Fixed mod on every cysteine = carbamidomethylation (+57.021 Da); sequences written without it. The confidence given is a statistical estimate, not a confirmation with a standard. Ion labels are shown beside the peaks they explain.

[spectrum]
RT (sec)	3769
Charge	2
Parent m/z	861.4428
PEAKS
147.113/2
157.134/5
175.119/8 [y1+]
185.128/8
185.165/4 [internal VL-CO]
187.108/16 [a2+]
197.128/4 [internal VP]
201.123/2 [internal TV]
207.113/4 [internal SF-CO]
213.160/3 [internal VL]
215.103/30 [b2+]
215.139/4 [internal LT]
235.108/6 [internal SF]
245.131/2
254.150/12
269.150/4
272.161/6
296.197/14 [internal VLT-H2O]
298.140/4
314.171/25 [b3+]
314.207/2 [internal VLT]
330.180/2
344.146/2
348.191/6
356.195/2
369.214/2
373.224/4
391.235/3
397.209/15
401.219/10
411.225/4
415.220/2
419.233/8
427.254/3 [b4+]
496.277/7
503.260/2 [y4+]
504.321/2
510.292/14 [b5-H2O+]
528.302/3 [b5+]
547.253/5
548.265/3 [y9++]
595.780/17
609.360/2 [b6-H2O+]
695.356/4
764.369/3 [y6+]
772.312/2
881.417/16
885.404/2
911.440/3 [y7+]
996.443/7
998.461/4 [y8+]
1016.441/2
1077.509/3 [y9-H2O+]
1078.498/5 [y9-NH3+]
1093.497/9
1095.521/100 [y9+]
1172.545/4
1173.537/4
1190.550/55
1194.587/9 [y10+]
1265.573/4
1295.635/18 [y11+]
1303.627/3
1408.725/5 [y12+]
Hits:
1) DVVLTVPSFFNQAER | secure
Mass error: -4.3 ppm; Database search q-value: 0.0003; Measured neutral mass: 1720.871 Da; Order taken from the database: D1-V2, F10-N11, Q12-E14

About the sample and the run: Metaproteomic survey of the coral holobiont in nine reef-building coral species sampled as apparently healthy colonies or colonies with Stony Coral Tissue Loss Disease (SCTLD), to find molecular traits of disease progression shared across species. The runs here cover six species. The sample was digested using trypsin. The peptides were measured on Orbitrap Fusion Lumos.